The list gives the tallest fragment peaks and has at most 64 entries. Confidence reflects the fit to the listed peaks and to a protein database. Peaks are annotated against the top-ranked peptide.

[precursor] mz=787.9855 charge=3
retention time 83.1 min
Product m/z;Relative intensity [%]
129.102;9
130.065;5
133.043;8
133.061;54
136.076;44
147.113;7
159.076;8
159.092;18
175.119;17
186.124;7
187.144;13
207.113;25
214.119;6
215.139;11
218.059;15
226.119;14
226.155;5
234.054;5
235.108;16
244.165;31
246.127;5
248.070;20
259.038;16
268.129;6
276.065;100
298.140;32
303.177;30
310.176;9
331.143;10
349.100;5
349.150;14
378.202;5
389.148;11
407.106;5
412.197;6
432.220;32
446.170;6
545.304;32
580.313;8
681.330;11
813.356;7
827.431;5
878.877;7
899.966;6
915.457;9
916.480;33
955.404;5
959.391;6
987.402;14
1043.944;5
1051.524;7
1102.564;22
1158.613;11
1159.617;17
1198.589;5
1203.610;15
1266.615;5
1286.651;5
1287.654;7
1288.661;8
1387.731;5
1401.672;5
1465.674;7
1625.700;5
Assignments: imm. C(cam) at 133.043, imm. W at 159.092, y1 at 175.119, int GC[+57.0215] at 218.059, a2 at 248.070, b2 at 276.065, y2 at 303.177, int C[+57.0215]LG at 331.143, int GC[+57.0215]M at 349.100, b3 at 389.148, int MC[+57.0215]D at 407.106, y3 at 432.220, b4 at 446.170, y4 at 545.304, y11 2+ at 813.356, y12 2+ at 878.877, y6 at 916.480, y14-CH4SO 2+ at 955.404, y14 2+ at 987.402, y15 2+ at 1043.944, y7 at 1102.564, y8 at 1203.610, y9-CH4SO at 1286.651, y9-CH4SO iso1 at 1287.654, y9-CH4SO iso2 at 1288.661, y10-CH4SO at 1401.672, y10 at 1465.674, y11 at 1625.700
Match: DC[+57.0215]LGC[+57.0215]MC[+57.0215]DM[+15.9949]TWEK[+114.0429]LEQR (confidence 98%)
Modifications: carbamidomethylation on C2, carbamidomethylation on C5, carbamidomethylation on C7, oxidation on M9 and a diglycine remnant of ubiquitin on K13; Elemental formula: C93H148N28O34S5; Error: +1.3 ppm; Explained intensity: 50%; Bonds covered: 13 of 16; Source protein: Uncharacterized protein (A0A0F7SML0)

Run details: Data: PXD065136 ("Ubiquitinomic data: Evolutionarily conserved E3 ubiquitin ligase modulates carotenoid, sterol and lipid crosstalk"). The sample comes from Phaffia rhodozyma. Experimental condition: strain: CBS 6938; genotype: wild type; material: cells; time: 12 h culture; extract: K-ε-GG ubiquitin remnant peptide enrichment. Proteins were cut into peptides with trypsin. Instrument = Q Exactive HF-X; fragmentation = HCD.